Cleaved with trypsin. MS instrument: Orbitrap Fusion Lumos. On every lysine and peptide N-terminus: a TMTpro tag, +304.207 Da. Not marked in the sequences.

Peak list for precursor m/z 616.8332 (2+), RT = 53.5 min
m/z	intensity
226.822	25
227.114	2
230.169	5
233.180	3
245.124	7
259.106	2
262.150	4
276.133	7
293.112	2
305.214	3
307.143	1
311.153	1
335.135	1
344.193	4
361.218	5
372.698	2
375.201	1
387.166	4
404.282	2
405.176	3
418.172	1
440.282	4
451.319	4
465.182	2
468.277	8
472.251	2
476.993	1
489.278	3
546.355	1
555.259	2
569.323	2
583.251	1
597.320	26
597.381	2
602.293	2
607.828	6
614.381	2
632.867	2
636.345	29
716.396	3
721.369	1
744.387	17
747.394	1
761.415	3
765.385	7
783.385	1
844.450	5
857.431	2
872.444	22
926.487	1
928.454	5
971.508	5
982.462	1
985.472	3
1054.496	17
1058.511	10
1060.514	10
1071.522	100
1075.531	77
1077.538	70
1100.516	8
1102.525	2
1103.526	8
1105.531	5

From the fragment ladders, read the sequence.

Precursor record: m/z 616.8332 | charge 2+ | neutral mass 1231.652 Da.

y series (read from the C-terminus; start 19.018, water plus a proton):
y2 262.150: +243.132 = perhaps R + S (order unknown)
y3 361.218: +99.068 = V
y4 489.278: +128.060 = Q
y5 636.345: +147.067 = F
y6 765.385: +129.040 = E
Step from the final y ion to the whole peptide (MH+): 467.27 = Y with the terminal +304.21

In the b series, reading runs from the N-terminus and begins at a proton (1.007):
b1 468.277: +467.270 = Y with the terminal +304.21
b2 597.320: +129.043 = E
b3 744.387: +147.067 = F
b4 872.444: +128.057 = Q
b5 971.508: +99.064 = V
Step from the final b ion to the whole peptide (MH+ - H2O): 243.14 = perhaps R + S (order unknown)

That gives YEFQV<243.132>; these steps do not settle the rest.

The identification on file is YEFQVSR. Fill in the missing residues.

243.132 Da is SR, whose residues add up to 243.133.
Peptide mass: 1231.652 Da (calculated).

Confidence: 0.99
Peak assignments:
ion	m/z
y2-NH3	245.124
y2	262.150
intact tag	305.214
y3-NH3	344.193
y3	361.218
internal-FQV	375.201
internal-EFQ-H2O	387.166
internal-EFQ	405.176
a1	440.282
b1	468.277
y4-NH3	472.251
y4	489.278
a2	569.323
b2	597.320
precursor-H2O 2+	607.828
y5	636.345
a3	716.396
b3	744.387
y6	765.385
a4	844.450
b4	872.444
b5	971.508